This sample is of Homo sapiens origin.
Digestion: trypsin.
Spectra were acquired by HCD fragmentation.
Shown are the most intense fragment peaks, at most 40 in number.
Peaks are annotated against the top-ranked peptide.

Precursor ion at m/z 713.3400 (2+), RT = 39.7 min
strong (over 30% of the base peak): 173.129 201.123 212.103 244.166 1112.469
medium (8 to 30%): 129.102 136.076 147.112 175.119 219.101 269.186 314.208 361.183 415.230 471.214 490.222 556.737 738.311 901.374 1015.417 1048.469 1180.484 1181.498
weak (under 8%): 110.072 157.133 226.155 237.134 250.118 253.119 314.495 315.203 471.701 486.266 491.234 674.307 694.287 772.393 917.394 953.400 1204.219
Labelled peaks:
m/z 175.119: y1 +R
m/z 361.183: y3 +GE
m/z 490.222: y4 +E
m/z 738.311: y6 +TM[Oxidation]
m/z 901.374: y7 +Y
m/z 1015.417: y8 +N
m/z 1112.469: y9 +P
m/z 556.737: y9++
m/z 201.123: b2 +SL
m/z 314.208: b3 +L
m/z 674.307: y6-CH4SO
m/z 772.393: b7-NH3
m/z 1048.469: b9-NH3
m/z 173.129: a2
m/z 212.103: int PN
m/z 136.076: imm. Y
Call: SLLPNYTM[Oxidation]EGER (near certain)
PTMs: oxidation on M8; Elemental formula: C60H96N16O22S; Theoretical neutral mass: 1424.6606 Da; Precursor mass error: +3.4 ppm; Explained intensity: 66%; Precursor neutral mass: 1424.665 Da; Stretches of unproven order: S1-L2, T7-M8, G10-E11